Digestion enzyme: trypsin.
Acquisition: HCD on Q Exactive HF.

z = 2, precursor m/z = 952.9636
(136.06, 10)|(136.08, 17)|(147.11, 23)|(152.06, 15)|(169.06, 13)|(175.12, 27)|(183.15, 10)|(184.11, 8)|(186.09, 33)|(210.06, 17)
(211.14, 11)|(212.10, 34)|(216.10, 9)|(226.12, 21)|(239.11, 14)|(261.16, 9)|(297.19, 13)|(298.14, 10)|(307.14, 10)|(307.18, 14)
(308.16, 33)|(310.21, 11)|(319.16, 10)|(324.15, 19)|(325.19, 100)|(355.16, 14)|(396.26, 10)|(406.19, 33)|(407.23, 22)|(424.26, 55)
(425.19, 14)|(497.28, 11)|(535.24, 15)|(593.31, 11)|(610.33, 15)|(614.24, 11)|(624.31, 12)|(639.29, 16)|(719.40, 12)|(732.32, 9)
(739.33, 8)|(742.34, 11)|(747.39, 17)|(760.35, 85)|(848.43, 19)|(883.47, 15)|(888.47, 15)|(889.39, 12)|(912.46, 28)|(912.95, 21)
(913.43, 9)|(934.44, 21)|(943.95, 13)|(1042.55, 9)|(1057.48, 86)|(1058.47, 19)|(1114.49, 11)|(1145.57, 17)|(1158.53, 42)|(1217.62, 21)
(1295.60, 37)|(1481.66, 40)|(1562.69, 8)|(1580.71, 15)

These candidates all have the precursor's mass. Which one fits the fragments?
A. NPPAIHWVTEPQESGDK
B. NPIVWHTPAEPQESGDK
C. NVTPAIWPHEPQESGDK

Answer: B, NPIVWHTPAEPQESGDK.

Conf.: 0.99
What each peak is: y1 at 147.11, y3 at 319.16, y4 at 406.19, y5 at 535.24, y7 at 760.35, y8 at 889.39, y10 at 1057.48, y11 at 1158.53, y12 at 1295.60, y13 at 1481.66, b2 at 212.10, b3 at 325.19, b4 at 424.26, b5 at 610.33, b6 at 747.39, b7 at 848.43, b10 at 1145.57, y7-H2O at 742.34, y12-H2O 2+ at 639.29, y13-H2O 2+ at 732.32, b3-H2O at 307.18, b3-NH3 at 308.16, b4-NH3 at 407.23, b5-NH3 at 593.31, a2 at 184.11, a3 at 297.19, a4 at 396.26, a6 at 719.40, precursor-H2O 2+ at 943.95, internal PI-CO at 183.15, internal PI at 211.14, internal PQ at 226.12, internal HT at 239.11, internal PAE at 298.14, internal PIV at 310.21, internal WH at 324.15, internal EPQ at 355.16, internal WHT at 425.19, internal PQESGD at 614.24